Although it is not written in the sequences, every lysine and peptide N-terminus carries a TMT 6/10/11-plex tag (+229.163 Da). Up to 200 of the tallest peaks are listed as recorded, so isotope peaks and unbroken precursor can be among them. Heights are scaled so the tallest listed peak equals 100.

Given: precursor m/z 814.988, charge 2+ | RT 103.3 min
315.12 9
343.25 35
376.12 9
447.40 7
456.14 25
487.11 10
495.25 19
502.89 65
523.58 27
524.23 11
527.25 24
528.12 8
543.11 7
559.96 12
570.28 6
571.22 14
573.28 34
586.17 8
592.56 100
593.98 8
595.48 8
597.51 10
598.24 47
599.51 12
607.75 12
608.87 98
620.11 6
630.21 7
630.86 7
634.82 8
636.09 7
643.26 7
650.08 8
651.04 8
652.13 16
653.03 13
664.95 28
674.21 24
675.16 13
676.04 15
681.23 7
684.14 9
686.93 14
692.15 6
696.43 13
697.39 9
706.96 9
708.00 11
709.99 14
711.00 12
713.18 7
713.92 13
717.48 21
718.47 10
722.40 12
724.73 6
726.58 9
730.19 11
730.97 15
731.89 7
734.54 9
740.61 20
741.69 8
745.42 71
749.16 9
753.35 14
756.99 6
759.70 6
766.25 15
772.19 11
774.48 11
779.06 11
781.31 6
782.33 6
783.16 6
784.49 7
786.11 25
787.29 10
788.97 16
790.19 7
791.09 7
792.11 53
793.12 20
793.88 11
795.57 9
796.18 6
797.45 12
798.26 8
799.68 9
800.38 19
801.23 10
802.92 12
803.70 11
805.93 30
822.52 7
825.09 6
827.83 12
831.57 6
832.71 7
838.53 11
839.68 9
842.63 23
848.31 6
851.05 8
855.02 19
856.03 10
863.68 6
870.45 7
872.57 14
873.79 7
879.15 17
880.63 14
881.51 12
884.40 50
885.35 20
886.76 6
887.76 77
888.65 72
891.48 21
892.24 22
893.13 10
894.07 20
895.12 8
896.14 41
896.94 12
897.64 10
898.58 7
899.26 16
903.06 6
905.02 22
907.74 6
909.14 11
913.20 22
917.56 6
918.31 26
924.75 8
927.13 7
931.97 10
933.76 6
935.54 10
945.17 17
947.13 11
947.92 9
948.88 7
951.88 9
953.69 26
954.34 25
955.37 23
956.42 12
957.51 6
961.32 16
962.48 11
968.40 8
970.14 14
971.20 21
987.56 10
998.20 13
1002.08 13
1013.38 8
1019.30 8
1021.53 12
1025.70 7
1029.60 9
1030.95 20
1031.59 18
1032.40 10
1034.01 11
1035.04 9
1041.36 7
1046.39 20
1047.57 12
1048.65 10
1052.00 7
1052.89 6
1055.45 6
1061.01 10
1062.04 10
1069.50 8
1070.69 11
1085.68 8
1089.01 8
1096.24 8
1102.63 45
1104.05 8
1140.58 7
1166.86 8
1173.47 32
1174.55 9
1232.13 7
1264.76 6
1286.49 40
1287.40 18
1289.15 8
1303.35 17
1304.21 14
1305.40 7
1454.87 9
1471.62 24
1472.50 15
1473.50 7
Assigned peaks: 884.40 = y8; 1031.59 = y9; 1102.63 = y10; 1173.47 = y11; 1286.49 = y12; 343.25 = b1; 456.14 = b2; 527.25 = b3; 598.24 = b4; 745.42 = b5; 1069.50 = b8; 1140.58 = b9; 1454.87 = b12; 315.12 = a1; 570.28 = a4; 805.93 = parent-18^2; 528.12 = b3 isotope; 885.35 = y8 isotope; 1032.40 = y9 isotope; 1174.55 = y11 isotope; 1287.40 = y12 isotope
Leading candidate: LLAAFPNLANLSR
Probability: 99%
PTMs: only the fixed ones | Calculated monoisotopic mass: 1627.9613 Da | Bond coverage: 8 of 12 | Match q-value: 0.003 | Source protein: Kelch domain-containing protein 10 (KLHDC10, Q6PID8) | Position in protein: 413-425 | Organism: Homo sapiens | Precursor neutral mass: 1627.961 Da

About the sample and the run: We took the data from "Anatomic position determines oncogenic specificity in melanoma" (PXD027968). Sample: Homo sapiens. Recorded for this sample: strain: WM3918; material: melanoma cells; genotype: CRKL overexpression; extract: anti-V5 immunoprecipitation; multiplexed groups: V5-tagged CRKL bait (6 replicates) and untagged CRKL control (5 replicates). Proteolysis: trypsin. MS2 spectra: CID, acquired on Orbitrap Fusion Lumos. Fragment masses are of low resolution, good to about 0.5 m/z.